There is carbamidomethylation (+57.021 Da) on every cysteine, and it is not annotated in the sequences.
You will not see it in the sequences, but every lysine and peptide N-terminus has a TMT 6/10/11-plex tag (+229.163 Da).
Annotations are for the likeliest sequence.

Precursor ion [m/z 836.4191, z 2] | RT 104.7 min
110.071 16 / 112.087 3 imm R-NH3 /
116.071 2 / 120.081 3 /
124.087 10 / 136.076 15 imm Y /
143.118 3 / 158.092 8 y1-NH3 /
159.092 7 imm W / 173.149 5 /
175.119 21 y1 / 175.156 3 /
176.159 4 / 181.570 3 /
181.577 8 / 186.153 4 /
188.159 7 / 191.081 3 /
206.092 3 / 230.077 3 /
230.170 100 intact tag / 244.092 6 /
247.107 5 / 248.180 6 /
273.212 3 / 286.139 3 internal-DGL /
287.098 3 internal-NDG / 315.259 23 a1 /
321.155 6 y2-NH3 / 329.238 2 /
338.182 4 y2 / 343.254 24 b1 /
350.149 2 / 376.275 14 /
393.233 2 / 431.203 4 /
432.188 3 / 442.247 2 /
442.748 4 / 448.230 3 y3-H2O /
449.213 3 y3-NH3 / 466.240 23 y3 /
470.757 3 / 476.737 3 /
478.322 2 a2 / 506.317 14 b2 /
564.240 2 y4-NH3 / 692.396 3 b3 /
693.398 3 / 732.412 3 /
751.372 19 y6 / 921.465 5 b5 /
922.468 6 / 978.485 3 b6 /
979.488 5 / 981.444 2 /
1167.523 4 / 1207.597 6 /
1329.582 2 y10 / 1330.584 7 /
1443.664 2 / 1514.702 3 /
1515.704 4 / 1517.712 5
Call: IYWNDGLDQYR
Confidence in the match: 99%
Close rivals: n/a
Molecular formula: C74[13C]4H111N18[15N]O22
Calculated mass: 1670.8256 Da
Taxon: Mus musculus
Stretches of unproven order: N4-D5, L7-D8

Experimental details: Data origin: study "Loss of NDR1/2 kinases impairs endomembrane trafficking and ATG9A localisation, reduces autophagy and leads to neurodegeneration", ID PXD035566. The origin of the sample is Mus musculus. Recorded for this sample: strain: C57BL/6J background; material: hippocampus; time: postnatal day 20; extract: total proteome (phospho-enrichment flow-through), high-pH reversed-phase fraction; tmt mix: 5 control and 5 Ndr1/2 double knockout hippocampi; fraction: high-pH fraction 4. Digestion was done with trypsin. The spectra come from Orbitrap Eclipse, and fragmentation was by HCD.